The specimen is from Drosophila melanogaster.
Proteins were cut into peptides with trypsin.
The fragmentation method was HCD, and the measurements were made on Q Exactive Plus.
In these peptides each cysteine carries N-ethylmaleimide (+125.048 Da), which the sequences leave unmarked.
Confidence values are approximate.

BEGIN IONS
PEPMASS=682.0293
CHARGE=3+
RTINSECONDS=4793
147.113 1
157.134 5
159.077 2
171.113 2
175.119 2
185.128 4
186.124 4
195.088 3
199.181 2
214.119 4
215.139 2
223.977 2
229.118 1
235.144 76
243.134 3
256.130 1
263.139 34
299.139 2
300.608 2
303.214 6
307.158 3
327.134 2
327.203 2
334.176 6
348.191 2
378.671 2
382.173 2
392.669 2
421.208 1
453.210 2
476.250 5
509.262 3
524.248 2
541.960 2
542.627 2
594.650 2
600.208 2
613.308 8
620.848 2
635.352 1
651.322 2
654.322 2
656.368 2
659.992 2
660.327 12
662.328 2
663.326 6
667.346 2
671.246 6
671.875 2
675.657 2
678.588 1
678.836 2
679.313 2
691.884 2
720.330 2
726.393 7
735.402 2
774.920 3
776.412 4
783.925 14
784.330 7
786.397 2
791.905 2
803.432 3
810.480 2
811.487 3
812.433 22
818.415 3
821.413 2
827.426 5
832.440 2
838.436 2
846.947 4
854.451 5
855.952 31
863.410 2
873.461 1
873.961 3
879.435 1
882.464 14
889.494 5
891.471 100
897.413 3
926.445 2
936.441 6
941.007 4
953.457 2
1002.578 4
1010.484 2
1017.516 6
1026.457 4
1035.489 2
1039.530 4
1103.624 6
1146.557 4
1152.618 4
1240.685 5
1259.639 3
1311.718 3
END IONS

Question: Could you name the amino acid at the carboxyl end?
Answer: Lysine, symbol K.

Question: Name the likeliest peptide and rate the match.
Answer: YVASGPSAAHTILINMDRK
Probability correct: 99%

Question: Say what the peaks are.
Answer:
147.113,y1
159.077,internal AS
171.113,internal VA
215.139,internal TI
235.144,a2
256.130,internal PSA
263.139,b2
303.214,y2
334.176,b3
421.208,b4
594.650,y17^3
620.848,y10^2
656.368,y11^2
663.326,y5
691.884,y12^2
726.393,y13-H2O^2
735.402,y13^2
774.920,y14-H2O^2
776.412,y6
783.925,y14^2
803.432,y15-H2O^2
812.433,y15^2
846.947,y16-H2O^2
855.952,y16^2
882.464,y17-H2O^2
889.494,y7
891.471,y17^2
941.007,y18^2
1002.578,y8
1103.624,y9
1240.685,y10
1311.718,y11